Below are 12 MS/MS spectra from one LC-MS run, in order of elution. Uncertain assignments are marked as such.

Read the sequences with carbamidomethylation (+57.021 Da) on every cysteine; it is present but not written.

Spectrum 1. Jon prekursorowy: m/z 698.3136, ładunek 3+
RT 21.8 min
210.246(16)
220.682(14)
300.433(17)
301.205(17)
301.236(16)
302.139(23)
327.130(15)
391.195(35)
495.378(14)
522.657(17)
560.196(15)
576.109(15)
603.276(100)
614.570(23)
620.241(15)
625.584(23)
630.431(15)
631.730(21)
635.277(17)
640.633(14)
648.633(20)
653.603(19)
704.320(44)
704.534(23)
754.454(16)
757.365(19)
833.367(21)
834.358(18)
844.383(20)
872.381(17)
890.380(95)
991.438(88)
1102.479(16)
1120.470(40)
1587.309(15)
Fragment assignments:
- 302.139: y5 2+
- 391.195: y3
- 603.276: y5
- 704.320: y6
- 757.365: b7
- 833.367: y7
- 844.383: b8
- 872.381: y8-H2O
- 890.380: y8
- 991.438: y9
- 1102.479: y10-H2O
- 1120.470: y10
Match: KNGNTQNSQETGETPDSER as its M+1 isotope (95%)

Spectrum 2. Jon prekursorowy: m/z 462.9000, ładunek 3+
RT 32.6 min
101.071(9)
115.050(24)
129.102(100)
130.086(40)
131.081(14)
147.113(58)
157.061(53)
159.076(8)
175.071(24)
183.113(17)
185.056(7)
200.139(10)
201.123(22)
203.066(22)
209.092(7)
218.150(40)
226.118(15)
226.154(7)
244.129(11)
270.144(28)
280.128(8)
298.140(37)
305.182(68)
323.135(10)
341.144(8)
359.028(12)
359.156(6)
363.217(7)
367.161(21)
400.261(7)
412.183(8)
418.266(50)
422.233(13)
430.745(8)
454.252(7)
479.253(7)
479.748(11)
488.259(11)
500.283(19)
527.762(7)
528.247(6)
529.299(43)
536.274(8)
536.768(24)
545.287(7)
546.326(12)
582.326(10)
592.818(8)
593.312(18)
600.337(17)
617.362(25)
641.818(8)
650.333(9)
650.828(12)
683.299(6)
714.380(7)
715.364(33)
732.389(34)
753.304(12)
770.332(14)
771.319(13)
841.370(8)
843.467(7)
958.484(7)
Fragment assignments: -
Match: unidentified

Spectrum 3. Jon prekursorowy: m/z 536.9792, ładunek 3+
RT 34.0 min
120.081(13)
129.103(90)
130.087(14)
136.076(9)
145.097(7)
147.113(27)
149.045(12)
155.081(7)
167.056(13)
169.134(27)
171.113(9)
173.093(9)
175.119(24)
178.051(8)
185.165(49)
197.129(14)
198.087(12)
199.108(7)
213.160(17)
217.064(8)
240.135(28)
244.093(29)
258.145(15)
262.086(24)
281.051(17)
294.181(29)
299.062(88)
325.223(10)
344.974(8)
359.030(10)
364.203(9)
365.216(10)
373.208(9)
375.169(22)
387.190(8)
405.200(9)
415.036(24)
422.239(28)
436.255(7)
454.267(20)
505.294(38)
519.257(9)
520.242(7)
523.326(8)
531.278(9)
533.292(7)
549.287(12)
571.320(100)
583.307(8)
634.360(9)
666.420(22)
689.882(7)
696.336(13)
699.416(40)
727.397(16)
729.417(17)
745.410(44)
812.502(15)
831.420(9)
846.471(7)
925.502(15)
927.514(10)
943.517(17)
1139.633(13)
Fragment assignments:
- 129.103: y1-H2O
- 130.087: y1-NH3
- 147.113: y1
- 185.165: a2
- 213.160: b2
- 258.145: y2-H2O
- 294.181: int PVP
- 325.223: int KPV
- 364.203: y6-H2O 2+
- 373.208: y6 2+
- 387.190: y3-H2O
- 405.200: y3
- 454.267: int VEKP
- 533.292: y4
- 634.360: y11 2+
- 666.420: b6
- 689.882: y12-H2O 2+
- 727.397: y6-H2O
- 745.410: y6
- 925.502: y8-H2O
- 943.517: y8
- 1139.633: y10
Match: IVEKPVPTP[Oxidation]VKEEK (55%); something else (45%)

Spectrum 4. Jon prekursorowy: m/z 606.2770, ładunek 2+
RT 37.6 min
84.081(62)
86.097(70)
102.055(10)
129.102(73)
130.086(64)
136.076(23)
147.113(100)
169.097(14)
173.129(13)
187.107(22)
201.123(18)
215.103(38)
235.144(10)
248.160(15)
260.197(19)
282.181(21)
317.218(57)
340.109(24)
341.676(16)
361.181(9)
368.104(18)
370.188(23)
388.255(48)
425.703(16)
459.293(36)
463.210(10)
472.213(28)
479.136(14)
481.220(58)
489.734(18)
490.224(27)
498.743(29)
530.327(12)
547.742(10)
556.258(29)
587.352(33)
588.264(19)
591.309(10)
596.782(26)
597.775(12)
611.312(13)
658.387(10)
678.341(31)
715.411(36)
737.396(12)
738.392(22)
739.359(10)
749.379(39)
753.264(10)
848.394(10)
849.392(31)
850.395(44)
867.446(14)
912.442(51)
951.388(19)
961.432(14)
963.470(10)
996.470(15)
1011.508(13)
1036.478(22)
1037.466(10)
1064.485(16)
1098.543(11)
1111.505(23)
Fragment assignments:
- 84.081: imm(K-NH3)
- 86.097: imm(L/I)
- 102.055: imm(E)
- 129.102: y1-H2O
- 130.086: y1-NH3
- 147.113: y1
- 187.107: a2
- 215.103: b2
- 260.197: y2
- 317.218: y3
- 340.109: a3
- 368.104: b3
- 388.255: y4
- 459.293: y5
- 479.136: b4-H2O
- 490.224: y11-H2O 2+
- 530.327: y6
- 547.742: y12-H2O 2+
- 587.352: y7
- 658.387: y8
- 715.411: y9
- 753.264: b8
Match: VDEEGAGAAAGLK and an aluminium ion in place of three protons (+23.958 Da), position not fixed by the fragments (90%)

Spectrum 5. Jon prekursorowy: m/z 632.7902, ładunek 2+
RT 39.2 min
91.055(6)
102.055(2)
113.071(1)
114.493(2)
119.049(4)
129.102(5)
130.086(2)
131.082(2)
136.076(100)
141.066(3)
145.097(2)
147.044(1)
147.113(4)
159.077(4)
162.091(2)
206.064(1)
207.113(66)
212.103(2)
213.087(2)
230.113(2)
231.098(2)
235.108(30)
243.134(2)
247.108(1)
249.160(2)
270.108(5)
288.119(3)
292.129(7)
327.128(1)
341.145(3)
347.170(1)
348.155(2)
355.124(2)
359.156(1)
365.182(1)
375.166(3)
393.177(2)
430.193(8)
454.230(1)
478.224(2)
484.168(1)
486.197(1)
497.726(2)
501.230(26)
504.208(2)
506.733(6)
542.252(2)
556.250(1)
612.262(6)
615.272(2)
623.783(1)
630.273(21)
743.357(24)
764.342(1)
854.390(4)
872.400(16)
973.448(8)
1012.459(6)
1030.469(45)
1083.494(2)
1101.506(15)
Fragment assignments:
- 102.055: imm(E)
- 129.102: y1-H2O
- 130.086: y1-NH3
- 131.082: int GT-CO
- 136.076: imm(Y)
- 141.066: int GT-H2O
- 147.113: y1
- 159.077: int GT
- 207.113: a2
- 212.103: int AGT-H2O
- 213.087: int TE-H2O
- 230.113: int AGT
- 231.098: int TE
- 235.108: b2
- 243.134: int EL
- 270.108: int GTE-H2O
- 288.119: int GTE
- 292.129: b3
- 355.124: int EAN[Ammonia-loss]G
- 359.156: int AGTE
- 365.182: a4
- 375.166: b4-H2O
- 393.177: b4
- 430.193: y4
- 478.224: y9-H2O 2+
- 501.230: y5
- 504.208: b5-H2O
- 506.733: y10-H2O 2+
- 542.252: y11-H2O 2+
- 612.262: y6-H2O
- 623.783: prec-H2O 2+
- 630.273: y6
- 743.357: y7
- 764.342: b7
- 854.390: y8-H2O
- 872.400: y8
- 973.448: y9
- 1012.459: y10-H2O
- 1030.469: y10
- 1083.494: y11-H2O
- 1101.506: y11
Match: YAGTELEAN[Ammonia-loss]GEK (70%); something else (30%)

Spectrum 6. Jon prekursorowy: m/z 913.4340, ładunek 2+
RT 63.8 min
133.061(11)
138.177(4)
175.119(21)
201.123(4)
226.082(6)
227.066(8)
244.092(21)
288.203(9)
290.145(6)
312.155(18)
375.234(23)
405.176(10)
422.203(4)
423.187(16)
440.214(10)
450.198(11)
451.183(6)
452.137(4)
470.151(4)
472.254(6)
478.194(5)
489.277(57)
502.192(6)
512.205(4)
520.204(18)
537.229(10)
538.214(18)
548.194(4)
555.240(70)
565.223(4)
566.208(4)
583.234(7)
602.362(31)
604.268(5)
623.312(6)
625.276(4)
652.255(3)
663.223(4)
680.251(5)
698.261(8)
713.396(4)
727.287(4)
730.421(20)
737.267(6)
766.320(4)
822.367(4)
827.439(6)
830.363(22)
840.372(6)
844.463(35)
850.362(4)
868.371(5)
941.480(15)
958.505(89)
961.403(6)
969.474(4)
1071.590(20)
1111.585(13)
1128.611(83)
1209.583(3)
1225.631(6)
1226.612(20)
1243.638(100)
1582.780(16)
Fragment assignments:
- 175.119: y1
- 201.123: int SL
- 226.082: b2-H2O
- 227.066: b2-NH3
- 244.092: b2
- 288.203: y2
- 375.234: y3
- 452.137: b4-H2O
- 470.151: b4
- 472.254: y4-NH3
- 489.277: y4
- 555.240: a5
- 565.223: b5-H2O
- 566.208: b5-NH3
- 583.234: b5
- 602.362: y5
- 680.251: b6-H2O
- 698.261: b6
- 713.396: y6-NH3
- 730.421: y6
- 737.267: b7-H2O
- 827.439: y7-NH3
- 840.372: a8
- 844.463: y7
- 850.362: b8-H2O
- 868.371: b8
- 941.480: y8-NH3
- 958.505: y8
- 1071.590: y9
- 1111.585: y10-NH3
- 1128.611: y10
- 1225.631: y11-H2O
- 1226.612: y11-NH3
- 1243.638: y11
- 1582.780: y14
Match: DQN[Ammonia-loss]EIDGLNNQINSLR (75%); something else (25%)

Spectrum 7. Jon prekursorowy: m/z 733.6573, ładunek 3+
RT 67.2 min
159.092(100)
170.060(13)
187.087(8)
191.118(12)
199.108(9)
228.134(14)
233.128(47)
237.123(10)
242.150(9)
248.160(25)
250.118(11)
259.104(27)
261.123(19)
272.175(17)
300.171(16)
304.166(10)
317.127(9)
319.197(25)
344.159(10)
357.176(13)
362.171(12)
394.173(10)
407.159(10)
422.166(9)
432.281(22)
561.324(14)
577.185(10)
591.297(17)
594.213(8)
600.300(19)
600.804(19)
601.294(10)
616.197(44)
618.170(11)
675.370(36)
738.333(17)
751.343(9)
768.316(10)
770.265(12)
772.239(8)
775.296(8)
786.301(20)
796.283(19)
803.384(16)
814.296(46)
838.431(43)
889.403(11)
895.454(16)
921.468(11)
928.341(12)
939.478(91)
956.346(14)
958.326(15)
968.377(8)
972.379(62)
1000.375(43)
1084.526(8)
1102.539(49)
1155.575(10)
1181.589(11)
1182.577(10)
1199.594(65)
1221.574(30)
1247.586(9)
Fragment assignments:
- 159.092: imm(W)
- 199.108: int PT
- 233.128: int PY-CO
- 248.160: y2
- 259.104: b3
- 261.123: int PY
- 319.197: y3
- 344.159: int PYT-H2O
- 357.176: int NEL
- 362.171: int PYT
- 394.173: a4
- 407.159: int YNE
- 422.166: b4
- 432.281: y4
- 561.324: y5
- 591.297: y10-H2O 2+
- 600.300: y10 2+
- 600.804: y10 2+ iso1
- 616.197: b6
- 675.370: y6
- 768.316: int PYTYNE
- 786.301: a8
- 796.283: b8-H2O
- 814.296: b8
- 838.431: y7
- 889.403: y15 2+
- 921.468: y8-H2O
- 939.478: y8
- 972.379: a9
- 1000.375: b9
- 1084.526: y9-H2O
- 1102.539: y9
- 1181.589: y10-H2O
- 1182.577: y10-NH3
- 1199.594: y10
Match: SGNYGDPTWPYTYNELATK with a sodium ion in place of a proton (+21.982 Da); the site is not settled (90%)

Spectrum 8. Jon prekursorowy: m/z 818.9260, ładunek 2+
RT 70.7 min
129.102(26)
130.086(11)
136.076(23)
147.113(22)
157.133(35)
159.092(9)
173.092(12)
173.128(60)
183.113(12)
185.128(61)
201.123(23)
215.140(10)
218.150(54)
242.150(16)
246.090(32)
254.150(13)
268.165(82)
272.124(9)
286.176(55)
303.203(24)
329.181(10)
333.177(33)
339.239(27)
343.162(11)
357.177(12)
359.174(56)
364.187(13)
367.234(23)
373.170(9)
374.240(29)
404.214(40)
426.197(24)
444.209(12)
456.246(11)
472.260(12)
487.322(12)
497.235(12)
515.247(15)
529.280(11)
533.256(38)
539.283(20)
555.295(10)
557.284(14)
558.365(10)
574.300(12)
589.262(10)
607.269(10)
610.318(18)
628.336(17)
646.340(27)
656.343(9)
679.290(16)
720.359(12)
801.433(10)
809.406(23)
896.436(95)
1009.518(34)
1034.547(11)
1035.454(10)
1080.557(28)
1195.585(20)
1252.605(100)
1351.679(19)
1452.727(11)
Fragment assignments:
- 129.102: y1-H2O
- 130.086: y1-NH3
- 136.076: imm(Y)
- 147.113: y1
- 157.133: a2
- 173.092: int AT
- 185.128: b2
- 201.123: y2-NH3
- 218.150: y2
- 268.165: b3-H2O
- 272.124: int VGD
- 286.176: b3
- 329.181: int ATVG
- 333.177: y3
- 343.162: int VGDA
- 357.177: int GDAI
- 364.187: int ISY
- 367.234: b4-H2O
- 373.170: int TVGD
- 404.214: y4
- 515.247: y5-H2O
- 533.256: y5
- 539.283: b6-H2O
- 610.318: b7-H2O
- 646.340: y6
- 809.406: y7
- 896.436: y8
- 1009.518: y9
- 1080.557: y10
- 1195.585: y11
- 1252.605: y12
- 1351.679: y13
- 1452.727: y14
Match: IATVGDAISYIEAN[Deamidated]AK (99%)

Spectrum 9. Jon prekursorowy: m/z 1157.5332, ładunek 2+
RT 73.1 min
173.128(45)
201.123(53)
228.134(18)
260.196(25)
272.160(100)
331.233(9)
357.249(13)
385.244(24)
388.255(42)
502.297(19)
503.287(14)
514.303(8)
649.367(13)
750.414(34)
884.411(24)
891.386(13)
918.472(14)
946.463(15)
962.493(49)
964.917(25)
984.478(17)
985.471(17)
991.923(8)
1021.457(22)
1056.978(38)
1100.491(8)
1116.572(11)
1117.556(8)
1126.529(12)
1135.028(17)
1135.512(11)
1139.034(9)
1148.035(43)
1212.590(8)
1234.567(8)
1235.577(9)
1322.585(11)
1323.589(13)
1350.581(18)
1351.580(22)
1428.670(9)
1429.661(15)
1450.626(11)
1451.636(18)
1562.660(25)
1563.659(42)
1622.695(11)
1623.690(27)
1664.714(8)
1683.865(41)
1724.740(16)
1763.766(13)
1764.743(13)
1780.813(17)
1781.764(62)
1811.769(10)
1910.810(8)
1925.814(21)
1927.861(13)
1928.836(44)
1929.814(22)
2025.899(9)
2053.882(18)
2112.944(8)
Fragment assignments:
- 173.128: a2
- 201.123: b2
- 260.196: y2
- 272.160: b3
- 331.233: y3
- 357.249: a4
- 385.244: b4
- 388.255: y4
- 502.297: y5
- 514.303: b5-H2O
- 649.367: y6
- 750.414: y7
- 962.493: y9
- 1212.590: y11
- 1428.670: y13
- 1929.814: y18
Match: TVALFGTGDSESYPDTFNGALK with an aluminium ion in place of three protons (+23.958 Da) (unlocalised) (90%)

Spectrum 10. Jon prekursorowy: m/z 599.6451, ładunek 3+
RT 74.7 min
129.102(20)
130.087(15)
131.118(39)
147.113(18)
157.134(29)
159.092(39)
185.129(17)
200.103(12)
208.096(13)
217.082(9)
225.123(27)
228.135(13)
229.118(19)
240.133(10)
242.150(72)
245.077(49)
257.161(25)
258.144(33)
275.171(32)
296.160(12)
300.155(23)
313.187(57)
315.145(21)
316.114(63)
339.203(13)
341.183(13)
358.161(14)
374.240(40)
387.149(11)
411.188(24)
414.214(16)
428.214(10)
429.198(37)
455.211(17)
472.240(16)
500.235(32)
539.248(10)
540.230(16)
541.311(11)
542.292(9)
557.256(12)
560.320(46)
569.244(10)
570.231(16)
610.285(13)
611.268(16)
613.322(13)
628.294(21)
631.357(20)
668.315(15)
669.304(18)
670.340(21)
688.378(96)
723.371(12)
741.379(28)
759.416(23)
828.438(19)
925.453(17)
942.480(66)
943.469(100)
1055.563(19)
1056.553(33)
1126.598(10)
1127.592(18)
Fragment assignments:
- 129.102: y1-H2O
- 130.087: y1-NH3
- 147.113: y1
- 157.134: int AL-CO
- 159.092: imm(W)
- 185.129: int AL
- 200.103: int QA
- 217.082: int DE-CO
- 225.123: b2-NH3
- 228.135: int VQ
- 229.118: int LD
- 242.150: b2
- 245.077: int DE
- 257.161: y2-H2O
- 258.144: y2-NH3
- 275.171: y2
- 296.160: b3-NH3
- 300.155: int ALD
- 313.187: b3
- 315.145: int GAW
- 316.114: int DEA
- 358.161: int LDE
- 374.240: y3
- 411.188: int EALN[Ammonia-loss]
- 414.214: int WVQ
- 428.214: int QALD
- 429.198: int ALDE
- 472.240: y9 2+
- 560.320: y4
- 631.357: y5
- 670.340: b6
- 688.378: y6
- 723.371: b7-H2O
- 741.379: b7
- 759.416: y7
- 828.438: y8-H2O
- 925.453: y9-H2O
- 943.469: y9
- 1056.553: y10
- 1127.592: y11
Match: IQALDEALN[Ammonia-loss]SAGAWVQK (75%); something else (25%)

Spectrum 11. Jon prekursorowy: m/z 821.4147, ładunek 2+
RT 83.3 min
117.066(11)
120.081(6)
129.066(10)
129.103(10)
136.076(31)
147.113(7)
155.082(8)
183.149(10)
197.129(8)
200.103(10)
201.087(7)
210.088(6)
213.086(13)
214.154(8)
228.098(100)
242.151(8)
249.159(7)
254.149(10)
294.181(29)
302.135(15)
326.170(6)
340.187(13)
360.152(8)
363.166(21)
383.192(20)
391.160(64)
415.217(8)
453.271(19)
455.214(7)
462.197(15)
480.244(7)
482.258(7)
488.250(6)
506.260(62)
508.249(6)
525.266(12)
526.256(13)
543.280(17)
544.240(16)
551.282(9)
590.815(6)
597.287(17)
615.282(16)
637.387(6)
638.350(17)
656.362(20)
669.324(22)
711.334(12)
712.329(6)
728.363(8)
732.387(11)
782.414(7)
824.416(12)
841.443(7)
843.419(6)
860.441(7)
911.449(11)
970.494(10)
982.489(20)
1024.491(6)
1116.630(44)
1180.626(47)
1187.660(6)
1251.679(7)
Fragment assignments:
- 129.103: y1-H2O
- 136.076: imm(Y)
- 147.113: y1
- 200.103: a2
- 210.088: b2-H2O
- 228.098: b2
- 340.187: int PIE
- 363.166: a3
- 391.160: b3
- 453.271: int PIEL
- 462.197: b4
- 480.244: y4-CH4SO
- 544.240: y4
- 551.282: y5-CH4SO
- 590.815: y10 2+
- 615.282: y5
- 637.387: int PIELIA
- 711.334: y6-NH3
- 728.363: y6
- 824.416: y7-NH3
- 841.443: y7
- 970.494: y8
- 1116.630: y10-CH4SO
- 1180.626: y10
- 1187.660: y11-CH4SO
Match: [Formyl]-AQYAPIELIASYM[Oxidation]K (90%)

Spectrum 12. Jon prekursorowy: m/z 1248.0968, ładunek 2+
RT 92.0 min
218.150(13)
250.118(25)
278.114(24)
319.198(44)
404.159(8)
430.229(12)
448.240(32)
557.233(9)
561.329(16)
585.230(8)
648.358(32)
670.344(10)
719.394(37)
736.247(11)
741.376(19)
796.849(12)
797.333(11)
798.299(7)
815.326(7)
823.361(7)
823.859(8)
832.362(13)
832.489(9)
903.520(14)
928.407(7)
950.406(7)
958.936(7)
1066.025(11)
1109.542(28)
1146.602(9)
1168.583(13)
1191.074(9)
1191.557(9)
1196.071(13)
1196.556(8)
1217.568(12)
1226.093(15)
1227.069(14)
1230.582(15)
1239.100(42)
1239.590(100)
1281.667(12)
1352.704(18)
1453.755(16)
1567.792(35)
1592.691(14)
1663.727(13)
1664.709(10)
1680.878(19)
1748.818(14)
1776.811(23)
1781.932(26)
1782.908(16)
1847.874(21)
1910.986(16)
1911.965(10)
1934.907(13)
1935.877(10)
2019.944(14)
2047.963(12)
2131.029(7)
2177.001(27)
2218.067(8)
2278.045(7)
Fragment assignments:
- 218.150: y2
- 250.118: a2
- 278.114: b2
- 319.198: y3
- 404.159: b4-H2O
- 430.229: y4-H2O
- 448.240: y4
- 557.233: a5
- 561.329: y5
- 585.230: b5
- 648.358: y6
- 719.394: y7
- 798.299: b7-NH3
- 815.326: b7
- 832.489: y8
- 903.520: y9
- 928.407: b8
- 1066.025: y20 2+
- 1109.542: y21 2+
- 1168.583: y11
- 1191.074: y22 2+
- 1239.100: prec-H2O 2+
- 1239.590: prec-NH3 2+
- 1281.667: y12
- 1352.704: y13
- 1453.755: y14
- 1567.792: y15
- 1592.691: b14
- 1663.727: b15
- 1680.878: y16
- 1748.818: a16
- 1776.811: b16
- 1781.932: y17
- 1910.986: y18
- 2047.963: b19
- 2131.029: y20
- 2177.001: b20
- 2218.067: y21
- 2278.045: b21
Match: NYSGYETLNTALNEAIASLETAK + a sodium ion in place of a proton (+21.982 Da) (site open) (90%)

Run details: Species: Segatella baroniae B14. Conditions of this sample: strain: B14; material: cells; medium: M2-B. enzyme=trypsin. Spectra were acquired by HCD fragmentation; the instrument was Q Exactive HF.